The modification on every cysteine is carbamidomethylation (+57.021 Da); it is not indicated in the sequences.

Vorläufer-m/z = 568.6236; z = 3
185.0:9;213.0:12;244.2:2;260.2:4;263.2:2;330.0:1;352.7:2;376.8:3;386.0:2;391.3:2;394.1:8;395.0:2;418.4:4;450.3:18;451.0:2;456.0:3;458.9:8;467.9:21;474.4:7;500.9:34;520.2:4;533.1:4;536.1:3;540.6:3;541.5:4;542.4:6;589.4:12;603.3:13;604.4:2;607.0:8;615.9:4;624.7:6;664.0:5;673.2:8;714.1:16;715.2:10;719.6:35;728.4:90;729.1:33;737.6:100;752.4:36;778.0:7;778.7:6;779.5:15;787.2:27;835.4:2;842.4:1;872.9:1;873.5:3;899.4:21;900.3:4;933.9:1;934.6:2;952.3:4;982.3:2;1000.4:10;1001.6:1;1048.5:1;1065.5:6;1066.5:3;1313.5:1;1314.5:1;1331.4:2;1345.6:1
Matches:
1. LVENFTTM(ox)YDTILK, near certain, 99%
PTMs: oxidation on M8
Monoisotopic mass: 1702.8488 Da
Precursor error: +0.1 ppm
Share of listed intensity explained: 57%
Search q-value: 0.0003
Protein's organism: Bacillus subtilis
Precursor neutral mass: 1702.849 Da
Residues the ladder does not order: L1-V2, E3-N4
Marked peaks:
- y12-H2O++, 737.6
- y6, 752.4
- y8++, 500.9
- y7, 899.4
- b8-H2O++, 467.9
- y7++, 450.3
- b12-H2O++, 714.1
- b13++, 779.5
- b5, 603.3
- b2, 213.0
- y5, 589.4
- y8, 1000.4
- a2, 185.0
- b7-H2O++, 394.1
- y11-H2O++ or y11-NH3++, 673.2
- b10-H2O++, 607.0
- y4, 474.4
- y9-H2O++, 542.4
- y10++, 624.7
- b8, 952.3
- y7 iso1, 900.3
- y2, 260.2
- y6++, 376.8
- b5 iso1, 604.4
- b11, 1331.4
- y8 iso1, 1001.6

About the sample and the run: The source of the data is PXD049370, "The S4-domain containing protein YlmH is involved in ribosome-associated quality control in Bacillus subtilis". The analysed material came from Bacillus subtilis subsp. subtilis str. 168. The sample: strain: 168; material: cells; medium: LB; extract: anti-FLAG affinity pull-down, in-gel tryptic digest. Proteins were proteolysed with trypsin. Mass spectrometer used: Q Exactive Plus. Fragment m/z values are accurate only to about 0.5.